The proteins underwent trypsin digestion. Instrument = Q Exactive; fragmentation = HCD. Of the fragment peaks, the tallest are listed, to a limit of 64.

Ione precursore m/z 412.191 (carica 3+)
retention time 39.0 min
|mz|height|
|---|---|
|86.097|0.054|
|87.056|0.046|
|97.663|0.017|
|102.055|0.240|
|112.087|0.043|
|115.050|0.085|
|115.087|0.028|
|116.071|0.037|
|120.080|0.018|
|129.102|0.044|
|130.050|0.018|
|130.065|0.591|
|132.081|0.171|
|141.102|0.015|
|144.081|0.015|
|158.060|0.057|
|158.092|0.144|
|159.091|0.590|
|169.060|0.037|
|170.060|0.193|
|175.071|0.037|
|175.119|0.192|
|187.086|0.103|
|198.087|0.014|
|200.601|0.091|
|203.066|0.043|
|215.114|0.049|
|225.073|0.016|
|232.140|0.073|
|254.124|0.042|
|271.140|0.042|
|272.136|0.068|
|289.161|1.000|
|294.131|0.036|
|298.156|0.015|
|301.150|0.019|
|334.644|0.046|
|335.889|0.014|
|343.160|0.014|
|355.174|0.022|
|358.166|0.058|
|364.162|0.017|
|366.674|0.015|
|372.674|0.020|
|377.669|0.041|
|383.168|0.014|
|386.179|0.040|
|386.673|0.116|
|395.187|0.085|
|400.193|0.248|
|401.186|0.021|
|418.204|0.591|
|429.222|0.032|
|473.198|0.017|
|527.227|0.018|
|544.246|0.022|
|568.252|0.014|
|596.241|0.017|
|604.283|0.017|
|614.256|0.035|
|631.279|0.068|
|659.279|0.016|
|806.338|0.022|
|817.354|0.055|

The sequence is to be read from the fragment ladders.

Precursor m/z = 412.191, charge = 3+, neutral mass = 1233.551 Da.

y series read C-terminus first; origin at water plus a proton (19.018):
y1 175.119: +156.101 = R
y2 232.140: +57.021 = G
y3 289.161: +57.021 = G
y4 418.204: +129.043 = E
y5 604.283: +186.079 = W
y7 806.338: +202.055 = possibly D + S
Taking the last y ion from MH+ leaves 428.22 = a gap, not read here

b ions in order from the N-terminus, measured from a proton (1.007):
b 429.222: +428.215 = a gap, not read here
b 544.246: +115.024 = D
b 631.279: +87.033 = S
b 817.354: +186.075 = W

Together the steps give [428.215]DSWEGGR, with each open stretch written as its mass.

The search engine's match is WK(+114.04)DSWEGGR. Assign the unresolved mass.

428.215: WK(+114.04), 428.217 by calculation
Total: 1233.553 Da calculated, 1233.551 Da from the precursor.

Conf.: very strong
Ions assigned:
  87.06 internal GG-CO
  102.06 immonium E
  112.09 immonium R-NH3
  115.05 internal GG
  158.09 y1-NH3
  159.09 immonium W
  175.07 internal DS-CO
  175.12 y1
  200.60 y4-H2O^2
  203.07 internal DS
  215.11 b2^2
  232.14 y2
  272.14 y3-NH3
  289.16 y3
  294.13 y5-NH3^2
  400.19 y4-H2O
  418.20 y4
  429.22 b2
  527.23 b3-NH3
  544.25 b3
  604.28 y5
  614.26 b4-NH3
  631.28 b4
  806.34 y7
  817.35 b5